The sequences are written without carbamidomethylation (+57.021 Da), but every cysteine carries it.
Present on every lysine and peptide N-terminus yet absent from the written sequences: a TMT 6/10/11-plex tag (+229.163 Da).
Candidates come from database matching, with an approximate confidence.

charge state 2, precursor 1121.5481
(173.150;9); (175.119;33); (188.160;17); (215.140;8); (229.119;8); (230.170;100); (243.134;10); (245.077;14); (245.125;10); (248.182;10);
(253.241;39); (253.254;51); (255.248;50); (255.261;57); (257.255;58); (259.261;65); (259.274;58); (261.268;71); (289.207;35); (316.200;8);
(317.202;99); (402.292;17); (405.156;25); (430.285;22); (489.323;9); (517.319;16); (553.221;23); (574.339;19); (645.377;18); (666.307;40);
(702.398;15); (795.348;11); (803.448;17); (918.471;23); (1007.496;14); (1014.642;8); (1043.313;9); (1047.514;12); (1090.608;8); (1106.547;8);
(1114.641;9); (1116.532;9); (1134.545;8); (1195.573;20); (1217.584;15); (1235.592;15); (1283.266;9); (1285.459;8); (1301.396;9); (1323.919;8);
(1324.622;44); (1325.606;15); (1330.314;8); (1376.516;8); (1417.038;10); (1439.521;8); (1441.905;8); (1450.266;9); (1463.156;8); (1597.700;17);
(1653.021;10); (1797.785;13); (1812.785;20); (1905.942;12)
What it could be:
- SISGAGTDESTLVEIMCSR: firm, 99%
Chemical formula: C88[13C]4H157N24[15N]O35S2
Calculated mass: 2241.0820 Da
Error: -0.2 ppm
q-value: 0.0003
Protein: Annexin (MGAL_10B044679, A0A8B6DAC4)
Protein positions: 85-103
Measured neutral mass: 2241.082 Da
Order not shown by the fragments: L12-V13, M16-S18
Peak identities:
tag ion 230.170
b1 317.202
y11 1324.622
y5 666.307
a1 289.207
y1 175.119
y3-NH3 405.156
b8 918.471
y4 553.221
b2 430.285
y10 1195.573
b4 574.339
b5 645.377
b7 803.448
a2 402.292
b3 517.319
b6 702.398
b11-H2O 1217.584
b11 1235.592
y8 1007.496
internal-DE 245.077
b9 1047.514
y6 795.348
y2-NH3 245.125
internal-EI 243.134
a3 489.323
b10-H2O 1116.532
internal-VE 229.119
b10 1134.545
a10 1106.547
internal-TL 215.140

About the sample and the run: The biological source of the sample is Mytilus galloprovincialis. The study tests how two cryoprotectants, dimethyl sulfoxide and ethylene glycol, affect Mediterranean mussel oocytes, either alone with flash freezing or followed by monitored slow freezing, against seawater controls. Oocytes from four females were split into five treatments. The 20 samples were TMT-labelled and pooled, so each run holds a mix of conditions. Sample conditions: material: oocytes; multiplexed conditions: seawater control, DMSO 1.5 M, ethylene glycol 1.5 M, each cryoprotectant with flash freezing or monitored slow freezing; fraction: 4. The digesting enzyme was trypsin. The mass spectrometer was LTQ Orbitrap Elite.